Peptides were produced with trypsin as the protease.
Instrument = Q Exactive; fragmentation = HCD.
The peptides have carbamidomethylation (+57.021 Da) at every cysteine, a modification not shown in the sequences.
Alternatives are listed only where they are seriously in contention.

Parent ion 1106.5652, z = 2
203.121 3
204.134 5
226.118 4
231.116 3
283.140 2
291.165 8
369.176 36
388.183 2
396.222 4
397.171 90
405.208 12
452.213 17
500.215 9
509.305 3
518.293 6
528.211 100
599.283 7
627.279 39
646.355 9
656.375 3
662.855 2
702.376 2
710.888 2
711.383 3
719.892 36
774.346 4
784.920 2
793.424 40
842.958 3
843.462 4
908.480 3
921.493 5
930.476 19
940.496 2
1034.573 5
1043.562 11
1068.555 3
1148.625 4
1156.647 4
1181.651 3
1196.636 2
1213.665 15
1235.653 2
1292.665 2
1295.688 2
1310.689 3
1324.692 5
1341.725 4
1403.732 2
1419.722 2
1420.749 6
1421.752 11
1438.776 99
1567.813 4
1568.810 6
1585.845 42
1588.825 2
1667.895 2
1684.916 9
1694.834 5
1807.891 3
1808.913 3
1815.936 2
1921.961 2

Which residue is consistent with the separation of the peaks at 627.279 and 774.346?
It works out to 147.067, which fits phenylalanine (F) (residue mass 147.068).

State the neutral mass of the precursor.
2211.116 Da, where the mass equals 2 times (m/z − 1.00728).

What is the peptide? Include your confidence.
[-17.0265]-QGDIMVFPQGLLHFQINSGK
Estimated probability: 99%

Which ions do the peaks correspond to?
- 203.121: internal MV-CO
- 204.134: y2
- 226.118: internal PQ
- 231.116: internal MV
- 283.140: internal PQG
- 291.165: y3
- 369.176: a4
- 388.183: y4-NH3
- 396.222: internal PQGL
- 397.171: b4
- 405.208: y4
- 500.215: a5
- 509.305: internal PQGLL
- 518.293: y5
- 528.211: b5
- 599.283: a6
- 627.279: b6
- 646.355: y6
- 662.855: y12-NH3++
- 710.888: y13-H2O++
- 711.383: y13-NH3++
- 719.892: y13++
- 774.346: b7
- 784.920: y14-NH3++
- 793.424: y7
- 842.958: y15++
- 843.462: y15++ M+1
- 908.480: y16++
- 930.476: y8
- 1043.562: y9
- 1156.647: y10
- 1196.636: y11-NH3
- 1213.665: y11
- 1324.692: y12-NH3
- 1341.725: y12
- 1421.752: y13-NH3
- 1438.776: y13
- 1568.810: y14-NH3
- 1585.845: y14
- 1667.895: y15-NH3
- 1684.916: y15
- 1694.834: b15
- 1921.961: b17

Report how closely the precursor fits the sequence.
The calculated m/z equals 1106.5646; accordingly, the error equals +0.5 ppm.

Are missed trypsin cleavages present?
The peptide contains none.

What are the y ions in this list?
y2, y3, y4, y5, y6, y7, y8, y9, y10, y11, y12, y13, y14, y15 and y16.